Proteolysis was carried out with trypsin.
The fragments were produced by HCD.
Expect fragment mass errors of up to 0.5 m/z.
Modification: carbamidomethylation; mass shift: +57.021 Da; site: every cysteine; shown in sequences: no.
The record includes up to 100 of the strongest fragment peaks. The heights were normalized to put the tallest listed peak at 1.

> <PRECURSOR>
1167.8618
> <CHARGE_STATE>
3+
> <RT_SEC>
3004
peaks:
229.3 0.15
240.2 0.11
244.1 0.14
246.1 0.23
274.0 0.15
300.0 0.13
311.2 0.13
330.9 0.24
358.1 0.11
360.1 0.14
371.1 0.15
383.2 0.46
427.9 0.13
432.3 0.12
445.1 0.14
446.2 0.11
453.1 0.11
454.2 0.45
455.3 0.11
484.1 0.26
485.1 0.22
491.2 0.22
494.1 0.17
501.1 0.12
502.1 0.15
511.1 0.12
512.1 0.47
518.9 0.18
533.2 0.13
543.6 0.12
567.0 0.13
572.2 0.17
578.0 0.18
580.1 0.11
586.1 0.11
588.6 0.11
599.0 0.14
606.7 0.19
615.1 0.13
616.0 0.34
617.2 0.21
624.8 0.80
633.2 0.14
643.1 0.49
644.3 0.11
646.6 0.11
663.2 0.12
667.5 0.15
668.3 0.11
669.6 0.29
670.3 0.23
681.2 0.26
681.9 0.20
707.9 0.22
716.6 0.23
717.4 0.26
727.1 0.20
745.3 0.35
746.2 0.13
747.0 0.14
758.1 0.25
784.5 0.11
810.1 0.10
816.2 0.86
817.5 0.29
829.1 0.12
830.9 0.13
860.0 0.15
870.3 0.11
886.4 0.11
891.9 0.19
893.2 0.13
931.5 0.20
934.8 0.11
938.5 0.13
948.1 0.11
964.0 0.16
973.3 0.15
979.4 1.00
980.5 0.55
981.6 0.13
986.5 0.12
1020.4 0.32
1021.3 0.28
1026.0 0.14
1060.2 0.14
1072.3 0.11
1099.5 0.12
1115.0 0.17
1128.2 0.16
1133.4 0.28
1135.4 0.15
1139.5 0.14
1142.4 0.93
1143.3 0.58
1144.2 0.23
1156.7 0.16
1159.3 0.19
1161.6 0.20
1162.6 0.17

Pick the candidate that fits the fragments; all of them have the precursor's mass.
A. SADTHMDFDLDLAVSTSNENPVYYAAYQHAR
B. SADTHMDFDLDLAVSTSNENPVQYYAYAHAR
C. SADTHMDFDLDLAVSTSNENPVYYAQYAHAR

It's C: SADTHMDFDLDLAVSTSNENPVYYAQYAHAR. Matches (b and y ions) = 24 for A, 23 for B and 26 for C.

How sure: 99%
Fragment matches:
246.1  y2
274.0  b3
383.2  y3
453.1  b8^2+
454.2  y4
455.3  y4 isotope
494.1  b5-H2O
512.1  b5
617.2  y5
624.8  b11^2+
643.1  b6
644.3  b6 isotope
681.2  b12^2+
745.3  y6
746.2  y6 isotope
816.2  y7
891.9  y15^2+
979.4  y8
980.5  y8 isotope
1020.4  b9
1133.4  b10
1142.4  y9
1143.3  y9 isotope